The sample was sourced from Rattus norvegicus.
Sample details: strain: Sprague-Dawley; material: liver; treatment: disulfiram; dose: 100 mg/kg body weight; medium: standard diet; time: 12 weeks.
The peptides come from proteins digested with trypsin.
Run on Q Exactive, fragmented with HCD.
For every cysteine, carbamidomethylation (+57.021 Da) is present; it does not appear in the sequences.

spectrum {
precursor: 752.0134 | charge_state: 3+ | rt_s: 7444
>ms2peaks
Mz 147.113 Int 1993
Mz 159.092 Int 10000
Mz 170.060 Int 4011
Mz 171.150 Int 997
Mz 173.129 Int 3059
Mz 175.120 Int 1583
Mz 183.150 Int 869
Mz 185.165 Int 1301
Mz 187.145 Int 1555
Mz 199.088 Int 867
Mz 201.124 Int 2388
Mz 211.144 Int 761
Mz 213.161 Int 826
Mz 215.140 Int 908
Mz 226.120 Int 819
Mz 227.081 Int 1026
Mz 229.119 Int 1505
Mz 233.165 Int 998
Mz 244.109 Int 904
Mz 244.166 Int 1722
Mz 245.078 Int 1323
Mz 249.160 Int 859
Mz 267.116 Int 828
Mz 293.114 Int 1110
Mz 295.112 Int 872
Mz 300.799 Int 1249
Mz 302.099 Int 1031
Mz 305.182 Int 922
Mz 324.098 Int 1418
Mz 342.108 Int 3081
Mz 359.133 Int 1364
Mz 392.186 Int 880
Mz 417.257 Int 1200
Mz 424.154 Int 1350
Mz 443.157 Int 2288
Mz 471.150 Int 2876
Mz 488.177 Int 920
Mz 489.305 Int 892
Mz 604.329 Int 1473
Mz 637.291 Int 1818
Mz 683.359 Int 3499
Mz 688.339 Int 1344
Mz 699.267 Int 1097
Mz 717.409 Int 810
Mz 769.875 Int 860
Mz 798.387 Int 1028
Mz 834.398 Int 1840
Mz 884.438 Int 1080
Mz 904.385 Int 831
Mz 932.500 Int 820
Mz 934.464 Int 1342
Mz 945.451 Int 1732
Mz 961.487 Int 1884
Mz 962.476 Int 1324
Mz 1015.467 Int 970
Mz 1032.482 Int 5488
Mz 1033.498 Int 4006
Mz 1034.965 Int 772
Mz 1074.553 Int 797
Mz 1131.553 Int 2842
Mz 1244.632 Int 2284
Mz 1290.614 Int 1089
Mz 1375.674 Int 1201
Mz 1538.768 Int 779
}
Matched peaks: 159.09: imm W; 1032.48: y8+; 683.36: y5+; 1131.55: y9+; 1244.63: y10+; 147.11: y1+; 834.40: y13++; 945.45: y7+; 359.13: b3+; 424.15: internal EYM; 688.34: y11++; 1375.67: y11+; 417.26: y3+; 302.10: internal GDE; 798.39: y6+; 1015.47: y8-NH3+; 488.18: b4+; 244.11: b2+; 769.88: y12++
Call: WGDEVEYMLVSFDHENRK (0.99)
Modifications: none | Chemical formula: C100H144N26O32S | Monoisotopic mass: 2253.0161 Da | Explained intensity: 40% | Backbone bonds with an ion: 14 of 17 | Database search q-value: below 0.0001 | Source protein: Glutamate--cysteine ligase catalytic subunit (Gclc, P19468) | Residues: 47-64 | Stretches of unproven order: W1-G2, H14-E15, N16-R17